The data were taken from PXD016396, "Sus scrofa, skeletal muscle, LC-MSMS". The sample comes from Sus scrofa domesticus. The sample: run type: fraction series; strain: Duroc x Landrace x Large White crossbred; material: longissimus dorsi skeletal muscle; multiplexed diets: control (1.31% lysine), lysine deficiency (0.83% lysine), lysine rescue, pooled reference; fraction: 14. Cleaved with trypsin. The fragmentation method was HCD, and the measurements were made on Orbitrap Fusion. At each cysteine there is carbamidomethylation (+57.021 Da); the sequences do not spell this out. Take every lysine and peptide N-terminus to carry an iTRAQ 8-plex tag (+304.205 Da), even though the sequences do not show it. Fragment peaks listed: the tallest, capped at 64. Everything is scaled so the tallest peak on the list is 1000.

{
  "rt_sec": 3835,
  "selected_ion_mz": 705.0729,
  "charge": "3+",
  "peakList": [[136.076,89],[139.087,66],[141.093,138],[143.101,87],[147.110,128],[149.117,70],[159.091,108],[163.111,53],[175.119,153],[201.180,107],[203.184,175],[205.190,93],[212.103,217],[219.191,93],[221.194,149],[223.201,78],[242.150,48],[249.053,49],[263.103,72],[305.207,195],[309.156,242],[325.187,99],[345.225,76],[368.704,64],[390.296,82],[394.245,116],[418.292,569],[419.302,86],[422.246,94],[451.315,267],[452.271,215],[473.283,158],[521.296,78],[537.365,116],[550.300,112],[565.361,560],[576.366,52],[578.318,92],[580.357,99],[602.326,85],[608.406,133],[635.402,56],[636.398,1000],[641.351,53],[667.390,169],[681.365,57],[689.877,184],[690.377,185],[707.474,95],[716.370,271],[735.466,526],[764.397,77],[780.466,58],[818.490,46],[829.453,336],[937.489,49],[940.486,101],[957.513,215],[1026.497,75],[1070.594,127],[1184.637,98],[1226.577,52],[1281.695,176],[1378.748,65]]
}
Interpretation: LFAVPPNLQLNEQGLR - 99%
Precursor mass error: -1.4 ppm; Share of listed intensity explained: 63%; Backbone bonds with an ion: 14 of 15; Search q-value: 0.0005; Observed mass: 2112.197 Da; Residues the ladder does not order: G14-L15
Peak identities: 175.119 y1 | 345.225 y3 | 473.283 y4 | 602.326 y5 | 716.370 y6 | 829.453 y7 | 957.513 y8 | 1070.594 y9 | 1184.637 y10 | 1281.695 y11 | 641.351 y11++ | 1378.748 y12 | 689.877 y12++ | 418.292 b1 | 565.361 b2 | 636.398 b3 | 735.466 b4 | 940.486 y8-NH3 | 681.365 y12-NH3++ | 537.365 a2 | 608.406 a3 | 707.474 a4 | 212.103 internal PN | 242.150 internal LQ | 309.156 internal PPN | 325.187 internal PNL | 550.300 internal PPNLQ | 690.377 y12++ isotope